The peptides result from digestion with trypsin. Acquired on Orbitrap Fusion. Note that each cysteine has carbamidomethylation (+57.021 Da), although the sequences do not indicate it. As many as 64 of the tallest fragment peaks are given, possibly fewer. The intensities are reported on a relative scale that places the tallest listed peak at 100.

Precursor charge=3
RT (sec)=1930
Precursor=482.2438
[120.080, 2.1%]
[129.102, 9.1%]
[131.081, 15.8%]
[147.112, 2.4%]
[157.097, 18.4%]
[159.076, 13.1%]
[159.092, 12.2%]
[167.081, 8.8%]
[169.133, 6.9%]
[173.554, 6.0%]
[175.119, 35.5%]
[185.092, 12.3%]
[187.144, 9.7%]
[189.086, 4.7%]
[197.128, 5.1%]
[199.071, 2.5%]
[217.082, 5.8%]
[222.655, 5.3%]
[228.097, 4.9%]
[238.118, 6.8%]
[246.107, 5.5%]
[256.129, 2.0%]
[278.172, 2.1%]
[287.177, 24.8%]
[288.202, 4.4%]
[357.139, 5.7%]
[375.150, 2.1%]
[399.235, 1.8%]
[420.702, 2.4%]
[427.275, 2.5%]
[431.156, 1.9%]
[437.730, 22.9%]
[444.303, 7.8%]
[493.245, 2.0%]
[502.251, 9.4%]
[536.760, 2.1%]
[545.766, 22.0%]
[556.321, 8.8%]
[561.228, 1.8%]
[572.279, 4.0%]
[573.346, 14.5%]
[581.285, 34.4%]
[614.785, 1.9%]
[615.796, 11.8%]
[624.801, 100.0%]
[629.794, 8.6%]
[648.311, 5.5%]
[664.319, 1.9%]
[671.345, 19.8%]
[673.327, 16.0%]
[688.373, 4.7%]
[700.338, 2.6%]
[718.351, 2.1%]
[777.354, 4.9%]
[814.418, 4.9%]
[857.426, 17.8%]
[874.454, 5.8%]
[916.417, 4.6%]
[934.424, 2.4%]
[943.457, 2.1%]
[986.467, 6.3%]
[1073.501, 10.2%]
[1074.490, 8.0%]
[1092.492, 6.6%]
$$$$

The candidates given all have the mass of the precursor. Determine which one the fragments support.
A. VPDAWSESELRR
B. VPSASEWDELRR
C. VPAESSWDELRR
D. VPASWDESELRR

Choice B (VPSASEWDELRR). A count of matched b and y ions gives 8 for A, 14 for B, 11 for C and 9 for D.

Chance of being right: 0.99
Fragment ions:
m/z 131.081: internal SA-CO
m/z 157.097: internal PS-CO
m/z 159.076: internal SA
m/z 159.092: imm. W
m/z 167.081: internal PS-H2O
m/z 169.133: a2
m/z 175.119: y1
m/z 185.092: internal PS
m/z 189.086: internal SE-CO
m/z 197.128: b2
m/z 199.071: internal SE-H2O
m/z 217.082: internal SE
m/z 222.655: y3++
m/z 228.097: internal SAS-H2O
m/z 238.118: internal PSA-H2O
m/z 246.107: internal SAS
m/z 256.129: internal PSA
m/z 278.172: y4-H2O++
m/z 287.177: y4++
m/z 375.150: internal SASE
m/z 399.235: internal ELR
m/z 427.275: y3-NH3
m/z 431.156: internal EWD
m/z 437.730: y6++
m/z 444.303: y3
m/z 493.245: y7-H2O++
m/z 502.251: y7++
m/z 536.760: y8-H2O++
m/z 545.766: y8++
m/z 556.321: y4-NH3
m/z 572.279: y9-H2O++
m/z 573.346: y4
m/z 581.285: y9++
m/z 615.796: y10-H2O++
m/z 624.801: y10++
m/z 664.319: y11-H2O++
m/z 671.345: y5-NH3
m/z 673.327: y11++
m/z 688.373: y5
m/z 857.426: y6-NH3
m/z 874.454: y6
m/z 986.467: y7-NH3
m/z 1073.501: y8-NH3